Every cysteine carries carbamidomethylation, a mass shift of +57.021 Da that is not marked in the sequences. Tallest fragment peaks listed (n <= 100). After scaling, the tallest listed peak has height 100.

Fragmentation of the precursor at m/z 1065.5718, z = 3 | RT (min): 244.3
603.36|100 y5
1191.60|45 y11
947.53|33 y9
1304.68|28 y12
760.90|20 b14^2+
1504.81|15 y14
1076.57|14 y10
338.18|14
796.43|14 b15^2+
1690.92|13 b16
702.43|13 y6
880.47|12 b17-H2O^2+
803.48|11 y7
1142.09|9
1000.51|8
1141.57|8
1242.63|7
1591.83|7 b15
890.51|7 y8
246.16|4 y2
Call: IAEELGVRPQQVEAAVSLLDEGSTVPFIAR
Confidence: highly likely
Monoisotopic mass: 3193.6983 Da; Mass error: -1.5 ppm; Share of listed intensity explained: 88%; Bond coverage: 12 of 29; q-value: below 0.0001; Source protein: Transcriptional accessory protein (yhgF, Q88R88); Residues: 95-124; Order taken from the database: I1-A14, S17-L18, P26-I28, A29-R30

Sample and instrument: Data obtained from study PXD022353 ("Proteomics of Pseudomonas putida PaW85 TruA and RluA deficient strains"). Sample species: Pseudomonas putida KT2440. Experimental condition: strain: PaW85 (KT2440 isogenic); material: whole cells; genotype: wild type; medium: M9 glucose + casamino acids; time: mid-log phase. Digestion enzyme: trypsin. Instrument for these spectra: LTQ Orbitrap XL.